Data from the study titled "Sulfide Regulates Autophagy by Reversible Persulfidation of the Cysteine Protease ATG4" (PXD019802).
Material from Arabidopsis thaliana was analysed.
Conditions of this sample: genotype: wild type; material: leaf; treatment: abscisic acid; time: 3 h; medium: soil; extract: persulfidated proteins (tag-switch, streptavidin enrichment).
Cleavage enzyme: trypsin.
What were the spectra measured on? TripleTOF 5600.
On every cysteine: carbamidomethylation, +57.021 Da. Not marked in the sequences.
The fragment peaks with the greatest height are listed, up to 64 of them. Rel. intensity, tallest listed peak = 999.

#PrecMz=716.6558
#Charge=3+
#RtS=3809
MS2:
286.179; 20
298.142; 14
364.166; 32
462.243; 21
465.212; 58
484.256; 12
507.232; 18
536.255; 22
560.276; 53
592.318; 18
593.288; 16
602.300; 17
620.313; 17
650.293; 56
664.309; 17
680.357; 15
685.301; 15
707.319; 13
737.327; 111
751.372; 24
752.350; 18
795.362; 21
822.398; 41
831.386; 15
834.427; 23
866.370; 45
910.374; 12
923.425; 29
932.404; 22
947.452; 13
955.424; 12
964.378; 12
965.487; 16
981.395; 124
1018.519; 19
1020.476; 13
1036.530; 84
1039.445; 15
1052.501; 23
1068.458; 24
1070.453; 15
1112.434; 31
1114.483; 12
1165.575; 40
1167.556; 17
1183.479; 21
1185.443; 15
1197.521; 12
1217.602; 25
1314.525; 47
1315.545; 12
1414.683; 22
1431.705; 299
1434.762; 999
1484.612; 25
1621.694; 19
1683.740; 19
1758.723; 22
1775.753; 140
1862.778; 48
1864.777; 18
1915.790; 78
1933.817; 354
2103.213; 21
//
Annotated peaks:
364.17,y_3
465.21,y_4
536.26,y_5
650.29,y_6
737.33,y_7
866.37,y_8
981.40,y_9
1112.43,y_10
1183.48,y_11
1314.53,y_12
1484.61,y_14
1621.69,y_15
1775.75,y_17
1862.78,y_18
1933.82,y_19
286.18,b_3
965.49,b_10
1036.53,b_11
1167.56,b_12
1683.74,b_17
964.38,y_9-NH3
1758.72,y_17-NH3
1915.79,y_19-H2O
1018.52,b_11-H2O
462.24,int(PGHGI)
593.29,int(PGHGIM)
Candidates, best first: {"TIASPGHGIMAMDESNATCGK": "99%"}
Cleavages seen: 15 of 20 | Measured neutral mass: 2146.946 Da